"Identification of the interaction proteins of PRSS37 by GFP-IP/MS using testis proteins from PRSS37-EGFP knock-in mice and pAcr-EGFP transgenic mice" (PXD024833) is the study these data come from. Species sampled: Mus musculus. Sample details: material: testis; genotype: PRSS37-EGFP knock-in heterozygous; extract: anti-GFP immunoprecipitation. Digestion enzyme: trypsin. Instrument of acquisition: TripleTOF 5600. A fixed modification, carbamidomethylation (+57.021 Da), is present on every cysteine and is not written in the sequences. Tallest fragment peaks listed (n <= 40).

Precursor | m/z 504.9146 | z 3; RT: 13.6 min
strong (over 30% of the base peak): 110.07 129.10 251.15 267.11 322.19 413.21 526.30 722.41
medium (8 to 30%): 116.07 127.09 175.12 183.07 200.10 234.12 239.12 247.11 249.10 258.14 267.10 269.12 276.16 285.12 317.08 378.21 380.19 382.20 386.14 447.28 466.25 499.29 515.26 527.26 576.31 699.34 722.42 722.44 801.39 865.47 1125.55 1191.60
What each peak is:
- y2, 276.16
- y3, 413.21
- y4, 526.30
- y6, 722.42
- y11, 1125.55
- b2, 200.10
- y1-H2O, 129.10
- y2-H2O, 258.14
- b2-NH3, 183.07
- b3-H2O, 269.12
- PVLHE internal, 576.31
- H immonium, 110.07
Assignment: AQSTGGSSDPVLHEK - fairly high, 90%
Modified residues: none
Theoretical neutral mass: 1511.7216 Da
Precursor mass error: +0.2 ppm
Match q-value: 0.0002
Stretches of unproven order: A1-Q2, S3-T4, G5-D9, P10-V11, E14-K15